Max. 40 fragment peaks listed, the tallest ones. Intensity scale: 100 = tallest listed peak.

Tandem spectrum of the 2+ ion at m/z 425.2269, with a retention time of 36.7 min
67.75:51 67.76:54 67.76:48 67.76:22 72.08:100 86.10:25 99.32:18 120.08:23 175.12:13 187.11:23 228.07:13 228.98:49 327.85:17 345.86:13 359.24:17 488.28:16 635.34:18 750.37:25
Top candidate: VDFEALR (very high, 99%)
PTMs: none; Elemental formula: C38H60N10O12; Calculated mass: 848.4392 Da; Error: +0.0 ppm; Intensity explained: 48%; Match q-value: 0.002; Species: Saccharomyces cerevisiae
Fragment assignments:
- y1, 175.12
- y3, 359.24
- y4, 488.28
- y5, 635.34
- y6, 750.37
- a2, 187.11
- immonium V, 72.08
- immonium L/I, 86.10
- immonium F, 120.08

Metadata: Species: Saccharomyces cerevisiae. Cleavage enzyme: trypsin. The measurements used Q Exactive as the mass spectrometer and HCD for fragmentation.